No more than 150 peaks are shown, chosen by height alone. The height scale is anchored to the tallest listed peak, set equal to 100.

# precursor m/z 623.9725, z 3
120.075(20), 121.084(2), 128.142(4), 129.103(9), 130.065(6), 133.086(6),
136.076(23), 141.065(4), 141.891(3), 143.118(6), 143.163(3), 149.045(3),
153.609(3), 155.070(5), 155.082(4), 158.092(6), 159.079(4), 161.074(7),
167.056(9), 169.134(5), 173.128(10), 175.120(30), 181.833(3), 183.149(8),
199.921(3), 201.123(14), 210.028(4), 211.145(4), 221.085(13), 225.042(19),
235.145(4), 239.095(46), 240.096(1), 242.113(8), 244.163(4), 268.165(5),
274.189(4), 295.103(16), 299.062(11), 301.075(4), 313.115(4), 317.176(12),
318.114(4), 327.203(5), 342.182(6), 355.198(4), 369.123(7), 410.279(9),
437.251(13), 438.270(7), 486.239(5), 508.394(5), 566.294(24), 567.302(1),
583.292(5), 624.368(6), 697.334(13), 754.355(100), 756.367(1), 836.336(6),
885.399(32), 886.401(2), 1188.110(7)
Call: SGPLMSIADLMGMEYVR
Estimated confidence: 99%
Modified residues: none; Monoisotopic mass: 1868.8835 Da; Mass error: +6.5 ppm; Share of listed intensity explained: 52%; Bonds covered: 10 of 16; Taxon: Candidatus Methylomirabilis; Measured neutral mass: 1868.896 Da; Order taken from the database: S1-P3, S6-L10
Interpreted peaks: 136.076 = imm(Y) | 155.082 = internal GP | 158.092 = y1-NH3 | 173.128 = internal SI-CO | 175.120 = y1 | 183.149 = internal PL-CO | 201.123 = internal SI | 211.145 = internal PL | 242.113 = b3 | 268.165 = internal GPL | 274.189 = y2 | 318.114 = internal GME | 327.203 = a4 | 342.182 = internal PLM | 355.198 = b4 | 437.251 = y3 | 486.239 = b5 | 566.294 = y4 | 567.302 = y4 isotope | 697.334 = y5 | 754.355 = y6 | 885.399 = y7 | 886.401 = y7 isotope

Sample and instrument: Taxon: Candidatus Methylomirabilis lanthanidiphila. The peptides result from digestion with trypsin. Measured on Q Exactive.